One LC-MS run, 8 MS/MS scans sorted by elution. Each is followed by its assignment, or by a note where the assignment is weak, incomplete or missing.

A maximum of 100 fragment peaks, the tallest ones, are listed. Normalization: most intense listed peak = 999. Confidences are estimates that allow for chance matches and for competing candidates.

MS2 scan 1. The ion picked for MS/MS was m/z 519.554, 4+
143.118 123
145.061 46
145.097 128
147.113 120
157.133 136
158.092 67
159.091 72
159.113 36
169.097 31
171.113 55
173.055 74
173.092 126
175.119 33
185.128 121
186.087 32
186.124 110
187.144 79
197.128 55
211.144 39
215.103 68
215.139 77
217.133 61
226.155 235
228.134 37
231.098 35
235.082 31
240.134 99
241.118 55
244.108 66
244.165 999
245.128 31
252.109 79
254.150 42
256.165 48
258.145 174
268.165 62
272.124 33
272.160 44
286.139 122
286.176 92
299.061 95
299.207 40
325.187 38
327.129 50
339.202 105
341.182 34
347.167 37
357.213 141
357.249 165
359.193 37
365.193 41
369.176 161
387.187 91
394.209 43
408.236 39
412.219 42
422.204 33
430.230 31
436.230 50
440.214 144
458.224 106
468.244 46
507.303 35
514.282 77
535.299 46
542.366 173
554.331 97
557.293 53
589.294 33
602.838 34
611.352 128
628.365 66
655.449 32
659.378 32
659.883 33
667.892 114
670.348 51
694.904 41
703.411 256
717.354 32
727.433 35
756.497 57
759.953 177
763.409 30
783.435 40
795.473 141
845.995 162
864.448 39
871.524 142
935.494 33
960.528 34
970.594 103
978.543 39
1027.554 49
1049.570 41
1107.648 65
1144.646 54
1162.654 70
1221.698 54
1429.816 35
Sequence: VN(+0.98)GLTALAINHVDTIGKLPK
Estimated confidence: 98%
Other candidates: none found
Mods: deamidation on N2 | Calculated monoisotopic mass: 2074.1786 Da | Organism: Acetivibrio thermocellus
Peaks accounted for:
- 147.113: y1
- 215.103: b2
- 226.155: y2-H2O
- 244.165: y2
- 254.150: int. GLT-H2O
- 256.165: int. ALA
- 268.165: int. LTA-H2O
- 272.124: b3
- 272.160: int. GLT
- 286.139: int. N(+0.98)GL
- 286.176: int. LTA
- 299.207: int. IGK
- 357.213: int. TALA
- 357.249: y3
- 365.193: int. INH
- 387.187: int. N(+0.98)GLT
- 436.230: int. AINH
- 468.244: b5-H2O
- 542.366: y5
- 554.331: y10 2+
- 557.293: b6
- 602.838: b12 2+
- 611.352: y11 2+
- 655.449: y6
- 659.378: y19 3+
- 667.892: y12 2+
- 694.904: y13-NH3 2+
- 703.411: y13 2+
- 756.497: y7
- 759.953: y14 2+
- 795.473: y15 2+
- 845.995: y16 2+
- 871.524: y8
- 970.594: y9
- 1107.648: y10
- 1221.698: y11

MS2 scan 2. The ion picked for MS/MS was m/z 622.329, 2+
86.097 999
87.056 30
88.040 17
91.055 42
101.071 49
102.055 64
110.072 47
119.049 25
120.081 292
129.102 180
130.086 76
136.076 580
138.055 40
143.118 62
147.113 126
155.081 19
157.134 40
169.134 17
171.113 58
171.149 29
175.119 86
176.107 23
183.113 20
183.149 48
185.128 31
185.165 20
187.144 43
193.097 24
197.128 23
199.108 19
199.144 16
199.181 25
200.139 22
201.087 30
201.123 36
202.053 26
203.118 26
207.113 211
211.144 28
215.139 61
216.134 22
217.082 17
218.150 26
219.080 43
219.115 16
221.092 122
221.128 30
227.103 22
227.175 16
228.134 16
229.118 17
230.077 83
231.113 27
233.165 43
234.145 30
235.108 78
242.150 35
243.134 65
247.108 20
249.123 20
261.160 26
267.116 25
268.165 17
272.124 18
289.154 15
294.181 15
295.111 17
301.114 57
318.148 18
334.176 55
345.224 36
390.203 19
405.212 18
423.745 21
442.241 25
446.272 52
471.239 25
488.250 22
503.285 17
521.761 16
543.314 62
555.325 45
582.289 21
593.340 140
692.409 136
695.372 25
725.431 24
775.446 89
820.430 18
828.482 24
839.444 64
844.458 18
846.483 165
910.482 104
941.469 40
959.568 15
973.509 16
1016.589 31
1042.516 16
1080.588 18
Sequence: YGIAM(+15.99)VFTGVR(+14.02)
Estimated confidence: 30%
Other candidates: none found
Peaks accounted for:
- 86.097: immonium L/I
- 120.081: immonium F
- 136.076: immonium Y
- 143.118: int. GI-CO
- 157.134: int. IA-CO
- 171.113: int. GI
- 185.128: int. IA
- 193.097: a2
- 219.080: int. AM(+15.99)
- 221.092: b2
- 221.128: int. FT-CO
- 231.113: int. FT-H2O
- 242.150: int. GIA
- 249.123: int. FT
- 318.148: int. AM(+15.99)V
- 334.176: b3
- 345.224: y3
- 405.212: b4
- 446.272: y4
- 488.250: b5-CH4SO
- 503.285: y9-H2O 2+
- 593.340: y5
- 692.409: y6
- 775.446: y7-CH4SO
- 839.444: y7
- 846.483: y8-CH4SO
- 910.482: y8
- 959.568: y9-CH4SO
- 1016.589: y10-CH4SO
- 1080.588: y10

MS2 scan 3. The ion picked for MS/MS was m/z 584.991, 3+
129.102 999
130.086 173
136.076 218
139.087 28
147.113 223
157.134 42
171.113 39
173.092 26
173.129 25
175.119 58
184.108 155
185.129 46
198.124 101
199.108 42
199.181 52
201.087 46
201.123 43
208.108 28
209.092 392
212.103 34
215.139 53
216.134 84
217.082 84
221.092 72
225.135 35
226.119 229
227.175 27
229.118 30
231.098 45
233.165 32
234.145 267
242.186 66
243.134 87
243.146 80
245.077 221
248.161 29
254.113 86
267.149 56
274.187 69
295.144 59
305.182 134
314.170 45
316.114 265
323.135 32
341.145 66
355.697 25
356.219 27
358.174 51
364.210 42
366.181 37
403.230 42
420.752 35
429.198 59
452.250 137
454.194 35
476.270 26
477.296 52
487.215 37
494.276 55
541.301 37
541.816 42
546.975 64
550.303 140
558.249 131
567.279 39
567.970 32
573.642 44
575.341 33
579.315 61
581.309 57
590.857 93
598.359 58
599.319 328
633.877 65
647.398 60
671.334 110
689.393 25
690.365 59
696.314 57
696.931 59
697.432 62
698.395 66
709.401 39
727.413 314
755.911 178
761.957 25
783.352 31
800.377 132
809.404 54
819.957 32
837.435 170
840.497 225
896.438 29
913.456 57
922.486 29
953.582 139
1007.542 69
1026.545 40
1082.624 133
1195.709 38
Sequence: unidentified

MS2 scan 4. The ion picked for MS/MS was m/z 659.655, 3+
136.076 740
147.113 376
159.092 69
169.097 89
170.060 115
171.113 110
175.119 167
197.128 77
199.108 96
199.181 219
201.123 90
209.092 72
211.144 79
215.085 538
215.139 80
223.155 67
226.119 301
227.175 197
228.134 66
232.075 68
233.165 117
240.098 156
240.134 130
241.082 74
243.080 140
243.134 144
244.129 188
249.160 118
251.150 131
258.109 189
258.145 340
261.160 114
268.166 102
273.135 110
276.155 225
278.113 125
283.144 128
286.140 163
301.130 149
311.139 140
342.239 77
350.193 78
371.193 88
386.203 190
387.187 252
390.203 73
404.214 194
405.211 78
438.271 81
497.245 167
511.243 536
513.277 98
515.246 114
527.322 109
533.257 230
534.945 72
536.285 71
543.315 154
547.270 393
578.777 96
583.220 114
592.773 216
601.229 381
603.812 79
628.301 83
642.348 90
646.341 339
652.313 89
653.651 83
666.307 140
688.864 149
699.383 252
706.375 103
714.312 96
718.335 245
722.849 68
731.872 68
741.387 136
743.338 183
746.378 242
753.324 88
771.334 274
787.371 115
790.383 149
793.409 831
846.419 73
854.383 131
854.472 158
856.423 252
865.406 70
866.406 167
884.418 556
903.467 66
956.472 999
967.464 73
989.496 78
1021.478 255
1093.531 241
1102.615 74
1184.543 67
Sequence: C(+39.99)VDKDGILHYFLEQEK
Estimated confidence: 75%
Other candidates: none found
Peaks accounted for:
- 136.076: immonium Y
- 147.113: y1
- 171.113: int. GI
- 199.181: int. IL-CO
- 215.085: a2
- 215.139: int. LE-CO
- 223.155: int. LH-CO
- 227.175: int. IL
- 233.165: int. FL-CO
- 240.098: int. EQ-H2O
- 243.080: b2
- 243.134: int. LE
- 244.129: int. DK
- 251.150: int. LH
- 258.109: int. EQ
- 258.145: y2-H2O
- 261.160: int. FL
- 273.135: int. HY-CO
- 276.155: y2
- 283.144: int. YF-CO
- 286.140: int. DGI
- 301.130: int. HY
- 311.139: int. YF
- 371.193: int. LEQ
- 386.203: y3-H2O
- 387.187: y3-NH3
- 390.203: int. FLE
- 404.214: y3
- 511.243: b9 2+
- 515.246: y4-H2O
- 533.257: y4
- 547.270: y8 2+
- 583.220: b5-H2O
- 592.773: b10 2+
- 601.229: b5
- 603.812: y9 2+
- 646.341: y5
- 653.651: prec-H2O 3+
- 666.307: b11 2+
- 688.864: y11 2+
- 722.849: b12 2+
- 743.338: a7
- 746.378: y12 2+
- 753.324: b7-H2O
- 771.334: b7
- 787.371: b13 2+
- 793.409: y6
- 856.423: a8
- 866.406: b8-H2O
- 884.418: b8
- 956.472: y7
- 1021.478: b9
- 1093.531: y8
- 1184.543: b10

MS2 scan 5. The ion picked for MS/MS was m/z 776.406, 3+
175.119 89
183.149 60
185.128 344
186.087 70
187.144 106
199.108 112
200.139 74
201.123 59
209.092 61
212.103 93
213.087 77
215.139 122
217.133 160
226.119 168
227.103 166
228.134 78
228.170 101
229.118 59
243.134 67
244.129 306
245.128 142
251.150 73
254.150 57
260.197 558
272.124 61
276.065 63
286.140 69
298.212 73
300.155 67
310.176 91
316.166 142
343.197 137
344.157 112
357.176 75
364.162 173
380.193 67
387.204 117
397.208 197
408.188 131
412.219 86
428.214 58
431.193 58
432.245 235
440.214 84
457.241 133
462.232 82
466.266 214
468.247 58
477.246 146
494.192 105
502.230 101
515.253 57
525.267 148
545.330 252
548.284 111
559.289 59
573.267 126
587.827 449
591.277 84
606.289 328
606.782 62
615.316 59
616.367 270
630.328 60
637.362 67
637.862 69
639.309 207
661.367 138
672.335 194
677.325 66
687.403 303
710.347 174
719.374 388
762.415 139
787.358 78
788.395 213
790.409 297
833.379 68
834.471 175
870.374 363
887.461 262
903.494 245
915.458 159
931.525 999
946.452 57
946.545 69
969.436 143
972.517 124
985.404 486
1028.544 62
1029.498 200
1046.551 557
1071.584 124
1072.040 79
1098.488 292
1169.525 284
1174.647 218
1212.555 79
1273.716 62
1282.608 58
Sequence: IAPEHLELC(+47.98)VKDPFAALGDIK
Estimated confidence: 90%
Other candidates: none found
Mods: trioxidation on C9 | Calculated monoisotopic mass: 2326.1879 Da | Organism: Acetivibrio thermocellus
Peaks accounted for:
- 185.128: b2
- 260.197: y2
- 286.140: int. LGD
- 316.166: int. PFA
- 343.197: int. VKD
- 357.176: int. ALGD
- 364.162: int. PEH
- 380.193: int. EHL
- 387.204: int. PFAA
- 431.193: int. DPFA
- 432.245: y4
- 466.266: y9 2+
- 477.246: int. PEHL
- 494.192: int. C(+47.98)VKD
- 545.330: y5
- 548.284: b5
- 587.827: y11 2+
- 606.289: int. PEHLE
- 616.367: y6
- 637.362: y12 2+
- 637.862: y12 2+ isotope
- 661.367: b6
- 687.403: y7
- 719.374: int. PEHLEL
- 762.415: a7
- 790.409: b7
- 834.471: y8
- 903.494: b8
- 931.525: y9
- 1028.544: y10-H2O
- 1046.551: y10
- 1072.040: y19 2+
- 1174.647: y11
- 1273.716: y12

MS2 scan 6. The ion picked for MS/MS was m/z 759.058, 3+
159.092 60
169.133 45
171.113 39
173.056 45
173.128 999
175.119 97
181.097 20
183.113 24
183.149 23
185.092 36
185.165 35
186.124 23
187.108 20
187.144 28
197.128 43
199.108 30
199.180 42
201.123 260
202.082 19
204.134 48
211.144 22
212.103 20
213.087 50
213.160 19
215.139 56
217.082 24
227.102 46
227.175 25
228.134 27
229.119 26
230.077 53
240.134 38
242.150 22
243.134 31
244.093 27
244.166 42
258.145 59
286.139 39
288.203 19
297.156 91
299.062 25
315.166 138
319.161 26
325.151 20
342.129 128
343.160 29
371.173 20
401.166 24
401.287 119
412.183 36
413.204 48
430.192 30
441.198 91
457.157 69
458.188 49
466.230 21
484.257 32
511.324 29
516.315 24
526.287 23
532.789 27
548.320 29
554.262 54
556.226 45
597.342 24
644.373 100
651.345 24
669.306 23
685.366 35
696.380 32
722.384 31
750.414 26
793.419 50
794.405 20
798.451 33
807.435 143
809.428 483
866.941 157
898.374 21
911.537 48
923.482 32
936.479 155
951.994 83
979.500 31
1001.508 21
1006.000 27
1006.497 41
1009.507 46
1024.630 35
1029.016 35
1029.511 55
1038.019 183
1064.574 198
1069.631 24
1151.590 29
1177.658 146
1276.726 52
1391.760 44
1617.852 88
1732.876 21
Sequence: SLGN(+0.98)GIDPEDVIKEYGADILR
Estimated confidence: 90%
Other candidates: none found
Mods: deamidation on N4 | Calculated monoisotopic mass: 2274.1380 Da | Organism: Acetivibrio thermocellus
Peaks accounted for:
- 171.113: int. LG
- 173.056: int. GN(+0.98)
- 173.128: a2
- 175.119: y1
- 183.113: b2-H2O
- 185.092: int. DP-CO
- 185.165: int. VI-CO
- 199.108: int. PE-CO
- 199.180: int. IL-CO
- 201.123: b2
- 213.087: int. DP
- 213.160: int. VI
- 227.102: int. PE
- 227.175: int. IL
- 229.119: int. ID
- 230.077: int. GN(+0.98)G
- 240.134: b3-H2O
- 244.093: int. GAD
- 258.145: b3
- 286.139: int. LGN(+0.98)
- 288.203: y2
- 342.129: int. DPE
- 343.160: int. LGN(+0.98)G
- 401.166: int. N(+0.98)GID
- 401.287: y3
- 412.183: b5-H2O
- 430.192: b5
- 441.198: int. PEDV
- 457.157: int. DPED
- 516.315: y4
- 532.789: y9 2+
- 644.373: y6
- 696.380: y12 2+
- 807.435: y7
- 809.428: y14 2+
- 866.941: y15 2+
- 923.482: y16 2+
- 936.479: y8
- 951.994: y17 2+
- 1009.507: y18 2+
- 1029.016: y19-H2O 2+
- 1029.511: y19-NH3 2+
- 1038.019: y19 2+
- 1064.574: y9
- 1177.658: y10
- 1276.726: y11
- 1391.760: y12
- 1617.852: y14
- 1732.876: y15

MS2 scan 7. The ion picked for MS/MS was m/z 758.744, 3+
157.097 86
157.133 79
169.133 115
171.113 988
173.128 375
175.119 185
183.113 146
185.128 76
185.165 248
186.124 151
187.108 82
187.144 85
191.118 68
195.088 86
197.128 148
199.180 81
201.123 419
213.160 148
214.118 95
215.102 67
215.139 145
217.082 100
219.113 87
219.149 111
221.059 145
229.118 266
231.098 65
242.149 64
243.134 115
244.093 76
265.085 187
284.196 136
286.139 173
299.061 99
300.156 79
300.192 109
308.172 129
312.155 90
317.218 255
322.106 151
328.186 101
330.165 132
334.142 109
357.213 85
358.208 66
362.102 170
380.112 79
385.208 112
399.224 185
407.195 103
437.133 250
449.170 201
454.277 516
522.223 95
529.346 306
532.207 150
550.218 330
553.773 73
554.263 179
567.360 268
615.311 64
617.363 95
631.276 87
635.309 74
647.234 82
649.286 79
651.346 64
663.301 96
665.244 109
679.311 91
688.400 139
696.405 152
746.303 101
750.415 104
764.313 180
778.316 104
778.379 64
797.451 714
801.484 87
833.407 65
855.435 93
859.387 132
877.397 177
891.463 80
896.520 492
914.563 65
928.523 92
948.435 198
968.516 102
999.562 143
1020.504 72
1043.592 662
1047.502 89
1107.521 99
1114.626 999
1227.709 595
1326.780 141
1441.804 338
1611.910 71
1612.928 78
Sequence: AVLDTM(+31.99)GIDVIAFVTEIHGIK
Estimated confidence: 90%
Other candidates: none found
Mods: dioxidation on M6 | Calculated monoisotopic mass: 2273.1977 Da | Organism: Acetivibrio thermocellus
Peaks accounted for:
- 157.133: int. IA-CO
- 171.113: b2
- 173.128: int. VT-CO
- 183.113: int. VT-H2O
- 185.128: int. IA
- 185.165: int. VL-CO
- 187.108: int. DV-CO
- 191.118: int. AF-CO
- 195.088: int. HG
- 201.123: int. VT
- 213.160: int. VL
- 215.102: int. DV
- 215.139: int. EI-CO
- 217.082: int. DT
- 219.113: int. AF
- 221.059: int. M(+31.99)G
- 229.118: int. LD
- 231.098: int. TE
- 243.134: int. EI
- 265.085: int. TM(+31.99)
- 284.196: b3
- 286.139: int. GID
- 300.192: y3-NH3
- 308.172: int. IHG
- 312.155: int. LDT-H2O
- 317.218: y3
- 322.106: int. TM(+31.99)G
- 328.186: int. VLD
- 330.165: int. LDT
- 334.142: int. M(+31.99)GI
- 362.102: int. DTM(+31.99)-H2O
- 380.112: int. DTM(+31.99)
- 385.208: int. GIDV
- 399.224: b4
- 437.133: int. DTM(+31.99)G
- 449.170: int. M(+31.99)GID
- 454.277: y4
- 567.360: y5
- 635.309: a6
- 663.301: b6
- 696.405: y6
- 797.451: y7
- 833.407: b8
- 896.520: y8
- 948.435: b9
- 1043.592: y9
- 1047.502: b10
- 1114.626: y10
- 1227.709: y11
- 1326.780: y12
- 1441.804: y13
- 1611.910: y15

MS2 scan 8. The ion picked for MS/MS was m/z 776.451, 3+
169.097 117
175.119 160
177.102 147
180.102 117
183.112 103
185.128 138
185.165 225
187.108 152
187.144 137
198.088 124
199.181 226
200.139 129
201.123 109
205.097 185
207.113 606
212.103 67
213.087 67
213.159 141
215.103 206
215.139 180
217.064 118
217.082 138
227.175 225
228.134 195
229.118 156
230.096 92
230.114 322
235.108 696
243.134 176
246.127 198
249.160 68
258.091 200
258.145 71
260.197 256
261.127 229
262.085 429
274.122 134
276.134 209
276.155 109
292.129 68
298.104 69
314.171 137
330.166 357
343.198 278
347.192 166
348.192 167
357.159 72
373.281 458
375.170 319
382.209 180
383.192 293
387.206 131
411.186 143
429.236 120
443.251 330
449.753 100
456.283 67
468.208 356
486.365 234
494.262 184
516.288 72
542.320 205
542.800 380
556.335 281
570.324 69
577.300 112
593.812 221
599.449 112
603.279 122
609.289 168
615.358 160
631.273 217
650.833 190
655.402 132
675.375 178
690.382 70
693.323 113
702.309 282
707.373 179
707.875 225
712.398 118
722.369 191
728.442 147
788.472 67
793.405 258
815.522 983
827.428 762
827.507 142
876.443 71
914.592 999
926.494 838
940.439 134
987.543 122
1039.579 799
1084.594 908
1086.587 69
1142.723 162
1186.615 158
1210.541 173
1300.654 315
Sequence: VDIDRLDNLMNLVSELIIIK isolated at M+1
Estimated confidence: 85%
Other candidates: none found
Mods: none | Calculated monoisotopic mass: 2325.2978 Da
Peaks accounted for:
- 187.108: a2
- 187.144: y3 2+
- 215.103: b2
- 260.197: y2
- 330.166: int. SEL
- 348.192: b6-NH3 2+
- 373.281: y3
- 429.236: int. LVSE
- 443.251: int. SELI
- 486.365: y4
- 599.449: y5
- 712.398: b6
- 815.522: y7
- 827.428: b7
- 914.592: y8

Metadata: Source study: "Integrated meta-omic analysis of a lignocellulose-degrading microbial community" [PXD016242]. Conditions of this sample: organism: SEM1b microbial consortium (Ruminiclostridium thermocellum, Coprothermobacter proteolyticus, Methanothermobacter thermautotrophicus and others); material: cells from culture; medium: spruce cellulose medium; time: 23 h. Protease used: trypsin. Acquisition details: instrument Q Exactive, fragmentation HCD.